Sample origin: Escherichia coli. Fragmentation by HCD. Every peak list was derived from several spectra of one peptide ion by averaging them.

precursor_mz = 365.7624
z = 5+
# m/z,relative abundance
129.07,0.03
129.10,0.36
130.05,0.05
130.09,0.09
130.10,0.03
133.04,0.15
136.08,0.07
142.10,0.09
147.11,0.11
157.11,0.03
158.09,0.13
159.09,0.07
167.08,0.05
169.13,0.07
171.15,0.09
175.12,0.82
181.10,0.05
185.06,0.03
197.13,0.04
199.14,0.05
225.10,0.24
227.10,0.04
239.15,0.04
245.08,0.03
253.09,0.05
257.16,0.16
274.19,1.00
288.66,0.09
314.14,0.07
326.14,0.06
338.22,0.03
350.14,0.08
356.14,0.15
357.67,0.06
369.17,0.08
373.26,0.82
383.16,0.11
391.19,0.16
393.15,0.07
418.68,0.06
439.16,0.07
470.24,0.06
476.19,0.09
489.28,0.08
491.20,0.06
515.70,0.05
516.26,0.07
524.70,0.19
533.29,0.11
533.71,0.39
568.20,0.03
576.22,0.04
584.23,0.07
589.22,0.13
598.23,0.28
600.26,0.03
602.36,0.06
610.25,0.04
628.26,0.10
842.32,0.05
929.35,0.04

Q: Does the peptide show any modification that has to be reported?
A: Modified: yes (carbamidomethylation on C12).

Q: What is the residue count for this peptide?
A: The peptide has 15 residues.

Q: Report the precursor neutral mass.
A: Using (m/z − 1.00728) × 5, the mass is 1823.776 Da.

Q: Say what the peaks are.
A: 133.04 imm C(cam), 157.11 y1-18, 158.09 y1-17, 171.15 internal VV-28, 175.12 y1, 199.14 internal VV, 225.10 b2, 227.10 internal EP, 245.08 internal DE, 257.16 y2-17, 274.19 y2, 356.14 b9(3+), 373.26 y3, 383.16 b6(2+), 418.68 b7(2+), 439.16 internal HADD, 476.19 b8(2+), 491.20 b4, 516.26 y4-17, 524.70 b9-18(2+), 533.29 y4, 533.71 b9(2+), 589.22 b10-18(2+), 598.23 b10(2+), 600.26 a5, 610.25 b5-18, 628.26 b5

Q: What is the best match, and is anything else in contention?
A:
* HSHEHHADDEPC(+57.02)VVR (99%)

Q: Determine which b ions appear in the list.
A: b2, b4, b5, b6, b7, b8, b9 and b10.

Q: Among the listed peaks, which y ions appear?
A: y1, y2, y3 and y4.

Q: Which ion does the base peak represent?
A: m/z 274.19 is identified as y2, representing the last 2 residues (VR), charge 1+.

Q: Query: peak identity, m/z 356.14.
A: Ion: b9(3+). m/z: 356.14. Corresponds to the first 9 residues (HSHEHHADD), charge 3+.